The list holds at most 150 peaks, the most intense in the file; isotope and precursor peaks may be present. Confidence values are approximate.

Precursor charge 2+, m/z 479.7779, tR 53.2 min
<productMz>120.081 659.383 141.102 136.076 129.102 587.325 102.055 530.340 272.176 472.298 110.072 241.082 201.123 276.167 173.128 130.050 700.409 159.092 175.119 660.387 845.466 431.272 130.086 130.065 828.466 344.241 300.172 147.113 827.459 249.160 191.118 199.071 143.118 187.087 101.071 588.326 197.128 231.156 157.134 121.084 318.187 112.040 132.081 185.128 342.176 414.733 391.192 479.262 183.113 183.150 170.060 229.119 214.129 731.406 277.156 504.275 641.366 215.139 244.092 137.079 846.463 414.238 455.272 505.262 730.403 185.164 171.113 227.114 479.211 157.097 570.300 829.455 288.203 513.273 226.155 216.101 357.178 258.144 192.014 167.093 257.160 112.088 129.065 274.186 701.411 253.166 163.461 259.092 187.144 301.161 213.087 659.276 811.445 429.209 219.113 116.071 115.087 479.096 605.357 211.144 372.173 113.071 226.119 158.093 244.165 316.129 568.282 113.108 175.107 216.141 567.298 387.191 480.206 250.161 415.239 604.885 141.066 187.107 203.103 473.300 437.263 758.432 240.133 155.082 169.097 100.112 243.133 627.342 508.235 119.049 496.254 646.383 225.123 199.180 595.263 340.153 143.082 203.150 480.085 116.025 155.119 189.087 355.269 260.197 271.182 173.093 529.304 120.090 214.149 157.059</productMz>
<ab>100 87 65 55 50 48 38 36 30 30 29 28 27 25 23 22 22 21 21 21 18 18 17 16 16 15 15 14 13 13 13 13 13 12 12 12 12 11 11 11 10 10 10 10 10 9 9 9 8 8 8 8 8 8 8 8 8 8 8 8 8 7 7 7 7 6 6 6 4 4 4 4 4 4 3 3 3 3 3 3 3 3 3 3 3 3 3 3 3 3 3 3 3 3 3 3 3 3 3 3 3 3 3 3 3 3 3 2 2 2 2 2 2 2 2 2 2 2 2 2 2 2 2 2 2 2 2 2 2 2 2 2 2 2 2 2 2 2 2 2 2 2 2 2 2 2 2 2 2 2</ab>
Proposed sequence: LWERNIK
P(correct): 0.85
Modifications: none; Formula: C44H71N13O11; Precursor error: +1.7 ppm; Share of listed intensity explained: 26%; Bonds covered: 5 of 6; Residues whose order the peaks leave open: R4-N5
Peak identities: 102.055 is E immonium, 112.088 is R-NH3 immonium, 129.102 is y1-H2O+, 130.086 is y1-NH3+, 147.113 is y1+, 159.092 is W immonium, 257.160 is y4-NH3++, 260.197 is y2+, 272.176 is a2+, 300.172 is b2+, 429.209 is b3+, 530.340 is y4+, 567.298 is b4-H2O+, 568.282 is b4-NH3+, 641.366 is y5-H2O+, 659.383 is y5+, 660.387 is y5+ 13C, 827.459 is y6-H2O+, 845.466 is y6+, 846.463 is y6+ 13C

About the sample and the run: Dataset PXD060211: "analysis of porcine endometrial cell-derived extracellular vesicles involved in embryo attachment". Origin (species): Sus scrofa domesticus. Sample details: strain: primary endometrial cells; material: extracellular vesicles from cell culture medium; medium: DMEM without fetal bovine serum. The proteins underwent trypsin digestion. Tandem mass spectra were obtained on Q Exactive.